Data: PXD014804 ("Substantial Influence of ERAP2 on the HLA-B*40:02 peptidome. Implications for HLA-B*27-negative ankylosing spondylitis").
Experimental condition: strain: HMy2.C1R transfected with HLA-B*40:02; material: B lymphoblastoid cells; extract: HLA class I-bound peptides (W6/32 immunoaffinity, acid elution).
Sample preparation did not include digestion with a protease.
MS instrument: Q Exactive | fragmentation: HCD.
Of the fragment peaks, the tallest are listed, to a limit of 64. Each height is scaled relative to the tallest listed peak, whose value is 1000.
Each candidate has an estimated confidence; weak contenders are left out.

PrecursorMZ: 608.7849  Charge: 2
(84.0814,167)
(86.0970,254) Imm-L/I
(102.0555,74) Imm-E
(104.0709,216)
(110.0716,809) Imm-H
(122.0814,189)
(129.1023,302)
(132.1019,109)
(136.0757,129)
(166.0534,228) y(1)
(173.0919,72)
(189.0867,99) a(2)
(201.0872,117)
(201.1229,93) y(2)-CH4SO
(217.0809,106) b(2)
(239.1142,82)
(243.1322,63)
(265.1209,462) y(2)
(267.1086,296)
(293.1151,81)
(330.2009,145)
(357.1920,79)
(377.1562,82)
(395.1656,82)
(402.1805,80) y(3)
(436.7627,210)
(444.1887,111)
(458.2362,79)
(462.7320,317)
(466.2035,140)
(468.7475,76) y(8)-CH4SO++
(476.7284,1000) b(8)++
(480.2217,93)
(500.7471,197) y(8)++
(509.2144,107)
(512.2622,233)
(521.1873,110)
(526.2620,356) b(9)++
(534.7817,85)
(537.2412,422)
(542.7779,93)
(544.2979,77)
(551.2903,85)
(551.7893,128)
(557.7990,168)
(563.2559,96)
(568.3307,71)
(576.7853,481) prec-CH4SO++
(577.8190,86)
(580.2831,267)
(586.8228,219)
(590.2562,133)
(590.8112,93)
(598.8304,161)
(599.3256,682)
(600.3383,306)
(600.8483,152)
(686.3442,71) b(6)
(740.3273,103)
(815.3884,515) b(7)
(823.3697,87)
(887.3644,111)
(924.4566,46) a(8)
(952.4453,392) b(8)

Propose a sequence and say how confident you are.
SEAREIEHVM[Oxidation] (almost certain)

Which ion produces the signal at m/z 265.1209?
The ion observed at m/z 265.1209 is y(2). It represents the last 2 residues (VM), charge 1+.

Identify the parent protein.
Small ribosomal subunit protein mS34 (MRPS34, P82930), residues 126 to 135.